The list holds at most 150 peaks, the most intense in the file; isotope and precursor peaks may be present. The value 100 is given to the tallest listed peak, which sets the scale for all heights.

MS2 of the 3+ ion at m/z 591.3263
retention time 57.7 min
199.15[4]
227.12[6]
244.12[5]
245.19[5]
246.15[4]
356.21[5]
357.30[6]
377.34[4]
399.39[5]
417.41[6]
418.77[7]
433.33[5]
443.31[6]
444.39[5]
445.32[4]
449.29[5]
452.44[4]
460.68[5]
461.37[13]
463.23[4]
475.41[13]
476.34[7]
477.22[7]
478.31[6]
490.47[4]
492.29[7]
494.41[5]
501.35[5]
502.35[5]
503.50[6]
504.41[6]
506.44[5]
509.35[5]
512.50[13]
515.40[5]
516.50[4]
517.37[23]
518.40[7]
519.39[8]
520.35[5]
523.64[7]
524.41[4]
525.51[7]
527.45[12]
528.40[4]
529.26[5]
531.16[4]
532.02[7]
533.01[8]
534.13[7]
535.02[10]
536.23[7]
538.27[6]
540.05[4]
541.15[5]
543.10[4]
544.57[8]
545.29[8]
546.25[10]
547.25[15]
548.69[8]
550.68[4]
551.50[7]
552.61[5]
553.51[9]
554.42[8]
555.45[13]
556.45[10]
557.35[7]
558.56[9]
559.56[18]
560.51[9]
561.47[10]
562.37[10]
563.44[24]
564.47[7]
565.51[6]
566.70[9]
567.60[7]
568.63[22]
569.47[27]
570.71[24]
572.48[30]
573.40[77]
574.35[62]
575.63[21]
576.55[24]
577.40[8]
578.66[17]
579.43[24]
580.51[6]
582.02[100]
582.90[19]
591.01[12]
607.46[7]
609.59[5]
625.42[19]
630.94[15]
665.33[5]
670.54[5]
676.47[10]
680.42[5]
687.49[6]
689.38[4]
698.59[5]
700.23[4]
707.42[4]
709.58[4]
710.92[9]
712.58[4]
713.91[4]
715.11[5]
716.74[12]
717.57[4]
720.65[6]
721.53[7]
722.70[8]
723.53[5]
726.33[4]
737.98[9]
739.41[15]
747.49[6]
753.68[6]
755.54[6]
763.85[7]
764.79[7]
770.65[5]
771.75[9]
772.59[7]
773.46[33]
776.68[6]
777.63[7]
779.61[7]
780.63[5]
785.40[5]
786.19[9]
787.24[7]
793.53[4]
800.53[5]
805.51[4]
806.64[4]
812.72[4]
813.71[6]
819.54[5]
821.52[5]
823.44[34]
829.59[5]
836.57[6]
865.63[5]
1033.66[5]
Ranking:
1. IIATLINPIM(ox)NETANK	99%
Elemental formula: C77H134N20O25S
Theoretical neutral mass: 1770.9550 Da
Share of listed intensity explained: 15%
Protein: Methionine--tRNA ligase (metG, Q181D9)
Organism: Clostridioides difficile
Measured neutral mass: 1770.957 Da
Stretches of unproven order: T13-K16
What each peak is:
227.12	b2
399.39	b4
433.33	y4
475.41	b9^2+
512.50	b5
517.37	y9^2+
545.29	y5-NH3
562.37	y5
625.42	b6
630.94	y11^2+
676.47	y6
737.98	y13^2+
739.41	b7
773.46	y14^2+
823.44	y7
836.57	b8

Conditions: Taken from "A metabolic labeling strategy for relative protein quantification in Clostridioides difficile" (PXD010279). Taxonomy: Clostridioides difficile 630. Conditions of this sample: strain: 630Δerm; material: cells; extract: cytosolic protein fraction; medium: brain heart infusion (BHI) complex medium; time: early stationary phase; internal standard: 15N-labelled cells grown on 15N-CDCM. Digestion enzyme: trypsin. Instrument: LTQ Orbitrap Velos; fragmentation: CID. Low-resolution MS/MS; allow 0.5 m/z on fragment masses.